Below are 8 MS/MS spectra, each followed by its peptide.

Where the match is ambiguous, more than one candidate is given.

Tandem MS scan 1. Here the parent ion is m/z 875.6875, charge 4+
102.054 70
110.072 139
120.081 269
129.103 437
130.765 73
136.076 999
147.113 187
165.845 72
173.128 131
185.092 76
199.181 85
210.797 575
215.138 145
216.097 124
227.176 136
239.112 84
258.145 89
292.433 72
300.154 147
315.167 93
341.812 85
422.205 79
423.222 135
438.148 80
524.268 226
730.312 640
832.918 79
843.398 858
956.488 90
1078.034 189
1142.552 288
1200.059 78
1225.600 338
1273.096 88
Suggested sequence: HTAAYDALIADYLTNVVGEKEPEQFTVTFEK (confidence 90%)
Explained intensity: 78%
Peak identities: {"immonium Y": 136.076, "b8": 843.398, "b7": 730.312, "y1-H2O": 129.103, "y10": 1225.600, "b11": 1142.552, "immonium F": 120.081, "y4": 524.268, "y1": 147.113, "internal-DAL": 300.154, "internal-LT": 215.138, "immonium H": 110.072, "internal-LI": 227.176, "y3": 423.222, "internal-TN": 216.097, "internal-TNV": 315.167, "b9": 956.488, "y2-H2O": 258.145, "internal-LI-CO": 199.181, "b2": 239.112, "b8^2+": 422.205, "immonium E": 102.054}

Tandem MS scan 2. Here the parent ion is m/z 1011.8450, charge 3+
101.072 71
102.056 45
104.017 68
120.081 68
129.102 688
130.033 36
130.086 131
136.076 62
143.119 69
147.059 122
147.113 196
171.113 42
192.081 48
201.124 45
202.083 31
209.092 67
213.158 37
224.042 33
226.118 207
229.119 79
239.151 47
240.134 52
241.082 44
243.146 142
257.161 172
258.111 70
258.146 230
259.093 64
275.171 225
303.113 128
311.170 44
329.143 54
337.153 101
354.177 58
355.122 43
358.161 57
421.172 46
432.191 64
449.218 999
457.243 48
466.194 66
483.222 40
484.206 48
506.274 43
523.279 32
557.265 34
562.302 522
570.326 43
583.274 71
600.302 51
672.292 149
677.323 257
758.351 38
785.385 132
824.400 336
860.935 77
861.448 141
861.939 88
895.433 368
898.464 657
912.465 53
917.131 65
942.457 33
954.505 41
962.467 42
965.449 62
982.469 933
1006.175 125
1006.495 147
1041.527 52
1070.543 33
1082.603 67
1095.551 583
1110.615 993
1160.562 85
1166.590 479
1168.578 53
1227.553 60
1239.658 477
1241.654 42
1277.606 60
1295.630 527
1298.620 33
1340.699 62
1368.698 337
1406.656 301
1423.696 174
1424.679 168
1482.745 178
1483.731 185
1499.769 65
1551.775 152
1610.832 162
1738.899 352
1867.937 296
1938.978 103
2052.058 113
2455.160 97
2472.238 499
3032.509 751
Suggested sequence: VADDRDLLIVEENKQEALSAFDIC[+71.0371]QK (confidence 90%)
Peak identities: {"y3": 449.218, "b10": 1110.615, "y8": 982.469, "y1-H2O": 129.102, "b8": 898.464, "y9": 1095.551, "y11": 1295.630, "y4": 562.302, "b22": 2472.238, "y10": 1166.590, "b11": 1239.658, "y7": 895.433, "b15": 1738.899, "b12": 1368.698, "y6": 824.400, "y12-NH3": 1406.656, "b16": 1867.937, "y5": 677.323, "a3": 258.146, "y2": 275.171, "y1": 147.113, "b13": 1482.745, "y12": 1423.696, "y2-H2O": 257.161, "b14": 1610.832, "y13": 1551.775, "b6": 672.292, "internal-NK": 243.146, "b15-NH3^2+": 861.448, "b7": 785.385, "y1-NH3": 130.086, "internal-C[+71.0371]Q": 303.113, "parent-NH3^3+": 1006.175, "b18": 2052.058, "b17": 1938.978, "internal-DL": 229.119, "immonium Q": 101.072, "a2": 143.119, "immonium F": 120.081, "internal-EE": 259.093, "y3-NH3": 432.191, "a12": 1340.699, "y8-NH3": 965.449, "y11-H2O": 1277.606, "internal-VEE": 358.161, "internal-QEA": 329.143, "internal-KQEA": 457.243, "internal-SAFD": 421.172, "immonium E": 102.056, "internal-LS": 201.124, "internal-EE-H2O": 241.082, "b9^2+": 506.274, "y16^2+": 962.467, "b2": 171.113, "y8-NH3^2+": 483.222, "internal-IV": 213.158, "b5": 557.265}

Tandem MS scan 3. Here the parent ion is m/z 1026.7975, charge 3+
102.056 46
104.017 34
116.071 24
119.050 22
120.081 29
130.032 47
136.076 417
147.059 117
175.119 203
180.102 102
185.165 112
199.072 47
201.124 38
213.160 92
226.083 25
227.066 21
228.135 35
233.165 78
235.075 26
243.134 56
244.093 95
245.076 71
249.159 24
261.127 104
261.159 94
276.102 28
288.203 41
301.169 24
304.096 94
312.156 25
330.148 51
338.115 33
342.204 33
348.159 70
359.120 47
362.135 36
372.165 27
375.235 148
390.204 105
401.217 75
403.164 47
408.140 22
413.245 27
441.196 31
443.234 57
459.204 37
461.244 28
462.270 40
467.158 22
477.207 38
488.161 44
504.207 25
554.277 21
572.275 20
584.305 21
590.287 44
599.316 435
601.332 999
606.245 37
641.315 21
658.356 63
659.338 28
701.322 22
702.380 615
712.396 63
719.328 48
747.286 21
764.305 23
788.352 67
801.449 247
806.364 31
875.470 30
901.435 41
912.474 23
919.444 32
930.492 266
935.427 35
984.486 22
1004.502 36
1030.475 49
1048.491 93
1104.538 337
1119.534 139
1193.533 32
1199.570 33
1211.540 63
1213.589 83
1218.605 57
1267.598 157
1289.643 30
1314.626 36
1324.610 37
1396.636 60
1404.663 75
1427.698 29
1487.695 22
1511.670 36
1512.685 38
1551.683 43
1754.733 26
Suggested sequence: IM[+15.9949]SLEESLEYLNEDEYC[+71.0371]EVTPESIR (confidence 90%)
Peak identities: {"y5": 601.332, "y6": 702.380, "immonium Y": 136.076, "y9": 1104.538, "y8": 930.492, "y7": 801.449, "y1": 175.119, "y10": 1267.598, "y3": 375.235, "b2": 261.127, "internal-NE": 244.093, "internal-C[+71.0371]E": 304.096, "b9": 1048.491, "internal-ED": 245.076, "b3": 348.159, "b7-H2O": 788.352, "y11": 1396.636, "b4-H2O": 443.234, "internal-LE": 243.134, "b3-H2O": 330.148, "b9-H2O": 1030.475, "b6": 719.328, "internal-C[+71.0371]EV": 403.164, "internal-NED": 359.120, "immonium E": 102.056, "internal-NEDE": 488.161, "b5": 590.287, "b8-H2O": 901.435, "y2": 288.203, "internal-SL": 201.124, "y12 iso1": 1512.685, "y12": 1511.670, "internal-LN": 228.135, "internal-YC[+71.0371]": 338.115, "b8": 919.444, "b10-H2O": 1193.533, "b7": 806.364, "internal-C[+71.0371]E-CO": 276.102, "b4": 461.244, "internal-M[+15.9949]S": 235.075, "internal-NE-H2O": 226.083, "y5^2+": 301.169, "y8-H2O": 912.474, "b6-H2O": 701.322, "b9-CH4SO": 984.486, "internal-DEY": 408.140, "internal-EYC[+71.0371]": 467.158, "y5-NH3": 584.305, "internal-ED-H2O": 227.066, "b5-H2O": 572.275}

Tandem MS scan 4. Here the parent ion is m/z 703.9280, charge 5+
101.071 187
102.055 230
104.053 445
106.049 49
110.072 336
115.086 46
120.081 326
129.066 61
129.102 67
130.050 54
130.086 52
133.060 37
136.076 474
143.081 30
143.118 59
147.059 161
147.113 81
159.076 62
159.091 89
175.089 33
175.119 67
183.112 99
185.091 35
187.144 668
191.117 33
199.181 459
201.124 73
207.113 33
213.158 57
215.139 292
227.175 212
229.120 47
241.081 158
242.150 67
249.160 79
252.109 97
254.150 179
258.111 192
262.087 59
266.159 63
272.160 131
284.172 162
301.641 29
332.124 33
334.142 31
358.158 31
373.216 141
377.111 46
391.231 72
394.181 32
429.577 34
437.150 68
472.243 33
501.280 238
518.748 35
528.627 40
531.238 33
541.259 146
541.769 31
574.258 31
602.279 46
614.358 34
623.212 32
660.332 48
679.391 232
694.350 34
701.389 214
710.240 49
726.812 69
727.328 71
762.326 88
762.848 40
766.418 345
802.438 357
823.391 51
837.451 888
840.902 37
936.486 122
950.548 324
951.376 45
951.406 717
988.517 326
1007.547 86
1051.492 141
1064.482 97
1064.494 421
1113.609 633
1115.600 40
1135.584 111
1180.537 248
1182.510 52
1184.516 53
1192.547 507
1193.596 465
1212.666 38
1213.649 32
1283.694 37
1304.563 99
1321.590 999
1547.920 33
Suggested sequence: HNAAHAFSDLQEMAASDC[+71.0371]FDAVYIASPNALHK (confidence 90%)
Peak identities: {"b12": 1321.590, "y8": 837.451, "b9": 951.406, "y10": 1113.609, "b11": 1192.547, "immonium Y": 136.076, "immonium M": 104.053, "b10": 1064.494, "y7": 766.418, "immonium H": 110.072, "immonium F": 120.081, "y9": 950.548, "y6": 679.391, "immonium E": 102.055, "immonium Q": 101.071, "internal-IAS-H2O": 254.150, "y2": 284.172, "internal-IAS": 272.160, "b12-NH3": 1304.563, "b2": 252.109, "b14^2+": 762.326, "y1": 147.113, "internal-DL-CO": 201.124, "b13^2+": 726.812, "internal-DC[+71.0371]F": 437.150, "y1-H2O": 129.102, "internal-LQ": 242.150, "y2-H2O": 266.159, "internal-AS": 159.076, "y1-NH3": 130.086, "internal-DL": 229.120, "internal-AA-CO": 115.086, "internal-SDC[+71.0371]": 377.111, "b6": 602.279, "y11": 1212.666, "y12": 1283.694, "internal-SP": 185.091, "internal-EMA": 332.124, "b5": 531.238, "b4": 394.181, "internal-FDA": 334.142, "internal-AA": 143.081, "b6^2+": 301.641}

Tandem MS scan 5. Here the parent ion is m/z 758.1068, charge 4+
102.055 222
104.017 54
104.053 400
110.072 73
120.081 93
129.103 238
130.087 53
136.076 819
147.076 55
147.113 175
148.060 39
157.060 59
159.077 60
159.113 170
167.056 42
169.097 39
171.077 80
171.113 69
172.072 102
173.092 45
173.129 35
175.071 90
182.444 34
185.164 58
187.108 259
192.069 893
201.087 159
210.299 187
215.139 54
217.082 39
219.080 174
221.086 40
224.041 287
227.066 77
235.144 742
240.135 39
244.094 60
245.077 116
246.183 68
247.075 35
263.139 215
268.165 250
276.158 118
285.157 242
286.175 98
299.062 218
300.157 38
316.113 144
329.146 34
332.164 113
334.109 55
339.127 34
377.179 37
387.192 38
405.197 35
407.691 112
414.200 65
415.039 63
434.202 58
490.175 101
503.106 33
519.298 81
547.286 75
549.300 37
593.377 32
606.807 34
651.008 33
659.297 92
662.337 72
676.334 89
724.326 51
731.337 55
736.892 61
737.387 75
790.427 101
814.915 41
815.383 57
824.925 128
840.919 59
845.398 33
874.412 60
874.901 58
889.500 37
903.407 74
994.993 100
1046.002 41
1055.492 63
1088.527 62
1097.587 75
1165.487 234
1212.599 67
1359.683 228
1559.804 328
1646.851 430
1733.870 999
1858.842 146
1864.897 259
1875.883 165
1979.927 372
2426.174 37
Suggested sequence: YVNGLESSAEDMSSSLFDAHVKKEEEK (confidence 99%)
Explained intensity: 64%
Peak identities: {"y15": 1733.870, "immonium Y": 136.076, "a2": 235.144, "y14": 1646.851, "immonium M": 104.053, "y17": 1979.927, "y13": 1559.804, "y16": 1864.897, "internal-NGL": 285.157, "y1-H2O": 129.103, "b11": 1165.487, "y11": 1359.683, "immonium E": 102.055, "b2": 263.139, "y1": 147.113, "internal-MS": 219.080, "internal-AE": 201.087, "internal-AED": 316.113, "y2": 276.158, "internal-ED": 245.077, "internal-NG": 172.072, "y6": 790.427, "immonium F": 120.081, "b6-NH3": 659.297, "internal-SS": 175.071, "b6": 676.334, "internal-ED-H2O": 227.066, "b5": 547.286, "y9": 1097.587, "b9-H2O": 903.407, "immonium H": 110.072, "y5": 662.337, "internal-GL": 171.113, "y10": 1212.599, "internal-NGLE": 414.200, "y12^2+": 736.892, "internal-SA": 159.077, "internal-SS-H2O": 157.060, "b4": 434.202, "internal-SS-CO": 147.076, "internal-DMS": 334.109, "y1-NH3": 130.087, "internal-AE-CO": 173.092, "y14-H2O^2+": 814.915, "y18-H2O^2+": 1046.002, "internal-ES": 217.082, "internal-GLE": 300.157, "y3-H2O": 387.192, "y9^2+": 549.300, "y7": 889.500, "b3": 377.179, "internal-DM": 247.075, "y3": 405.197, "y10^2+": 606.807}

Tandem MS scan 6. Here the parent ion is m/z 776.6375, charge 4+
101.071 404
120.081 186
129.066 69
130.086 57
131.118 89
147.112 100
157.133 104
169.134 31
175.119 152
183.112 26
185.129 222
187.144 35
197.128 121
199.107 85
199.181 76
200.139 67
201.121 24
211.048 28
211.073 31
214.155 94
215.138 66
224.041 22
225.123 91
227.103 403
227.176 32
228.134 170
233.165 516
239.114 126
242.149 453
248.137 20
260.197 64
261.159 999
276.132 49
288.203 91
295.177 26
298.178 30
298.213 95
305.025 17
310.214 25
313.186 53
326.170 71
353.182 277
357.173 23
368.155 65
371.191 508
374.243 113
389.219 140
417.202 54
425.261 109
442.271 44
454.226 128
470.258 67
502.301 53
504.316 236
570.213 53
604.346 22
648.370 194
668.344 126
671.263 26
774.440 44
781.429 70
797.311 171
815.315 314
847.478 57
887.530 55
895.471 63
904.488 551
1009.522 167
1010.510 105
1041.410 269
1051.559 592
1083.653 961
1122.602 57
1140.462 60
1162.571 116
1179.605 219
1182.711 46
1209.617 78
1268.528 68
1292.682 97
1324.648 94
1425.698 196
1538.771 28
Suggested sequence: THESDTGSPEVQIAILTDSINNLNEHLR (confidence 99%)
Explained intensity: 28%
Peak identities: {"immonium Q": 101.071, "b8": 815.315, "b10": 1041.410, "y21-H2O^2+": 1179.605, "y12": 1425.698, "b8-H2O": 797.311, "y8": 1009.522, "y1": 175.119, "internal-PEVQ": 454.226, "b2": 239.114, "y5": 668.344, "y3": 425.261, "internal-IAI": 298.213, "y11": 1324.648, "y2": 288.203, "y10": 1209.617, "y5-NH3^2+": 326.170, "y6": 781.429, "b12": 1268.528, "internal-EVQI": 470.258, "b3": 368.155, "y7": 895.471, "b11": 1140.462, "y9": 1122.602, "internal-QIA": 313.186, "b5": 570.213, "y13": 1538.771, "b6": 671.263, "internal-EVQ": 357.173}

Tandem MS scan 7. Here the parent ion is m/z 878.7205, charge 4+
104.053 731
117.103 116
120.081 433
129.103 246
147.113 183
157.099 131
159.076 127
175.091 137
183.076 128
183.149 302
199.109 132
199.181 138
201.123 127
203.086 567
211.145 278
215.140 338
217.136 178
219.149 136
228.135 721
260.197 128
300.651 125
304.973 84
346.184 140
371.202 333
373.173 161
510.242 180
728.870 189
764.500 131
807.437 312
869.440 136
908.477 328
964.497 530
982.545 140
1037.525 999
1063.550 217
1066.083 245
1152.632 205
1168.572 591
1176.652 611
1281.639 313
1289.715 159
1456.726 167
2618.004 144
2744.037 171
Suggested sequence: VQVEHTITEMITGVDIVQTQILVAQGHSLHSK (confidence 90%)
Explained intensity: 61%
Peak identities: {"b9": 1037.525, "immonium M": 104.053, "b2": 228.135, "y11": 1176.652, "b10": 1168.572, "y9": 964.497, "internal-TI": 215.140, "y3": 371.202, "b8": 908.477, "b11": 1281.639, "b7": 807.437, "y1-H2O": 129.103, "y10": 1063.550, "y1": 147.113, "internal-TGVD": 373.173, "y12": 1289.715, "y6-NH3^2+": 346.184, "internal-GV": 157.099, "internal-TG": 159.076, "internal-SL": 201.123}

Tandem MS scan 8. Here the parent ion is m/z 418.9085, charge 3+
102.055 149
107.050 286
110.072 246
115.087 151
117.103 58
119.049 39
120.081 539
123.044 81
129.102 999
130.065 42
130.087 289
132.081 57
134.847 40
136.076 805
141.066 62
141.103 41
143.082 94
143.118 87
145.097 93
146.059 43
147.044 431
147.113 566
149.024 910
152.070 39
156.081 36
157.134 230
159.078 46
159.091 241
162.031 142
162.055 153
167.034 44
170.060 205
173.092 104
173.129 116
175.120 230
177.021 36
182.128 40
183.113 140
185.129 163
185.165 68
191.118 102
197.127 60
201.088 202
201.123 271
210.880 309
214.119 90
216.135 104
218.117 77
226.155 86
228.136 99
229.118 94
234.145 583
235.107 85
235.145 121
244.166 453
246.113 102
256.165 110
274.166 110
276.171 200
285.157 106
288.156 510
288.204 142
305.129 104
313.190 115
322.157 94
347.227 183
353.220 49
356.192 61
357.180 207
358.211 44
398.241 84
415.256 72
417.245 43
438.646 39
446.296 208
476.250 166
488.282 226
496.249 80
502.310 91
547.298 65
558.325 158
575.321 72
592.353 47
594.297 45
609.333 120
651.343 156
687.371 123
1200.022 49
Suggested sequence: AAALAAVETVNPK (confidence 90%)
Explained intensity: 22%
Peak identities: {"y1-H2O": 129.102, "y1": 147.113, "y2": 244.166, "y1-NH3": 130.087, "y5": 558.325, "a2": 115.087, "immonium E": 102.055, "y6": 687.371, "b2": 143.082, "b3": 214.119, "y2-H2O": 226.155, "b5": 398.241, "y3": 358.211}

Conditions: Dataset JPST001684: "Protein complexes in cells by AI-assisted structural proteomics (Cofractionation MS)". Material from Bacillus subtilis subsp. subtilis str. 168 was analysed. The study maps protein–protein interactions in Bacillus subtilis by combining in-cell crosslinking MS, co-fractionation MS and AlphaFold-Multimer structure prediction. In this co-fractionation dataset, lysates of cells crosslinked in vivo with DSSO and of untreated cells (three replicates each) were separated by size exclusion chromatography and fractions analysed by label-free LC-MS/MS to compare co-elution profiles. Peptides were produced with trypsin as the protease. Spectra from Q Exactive.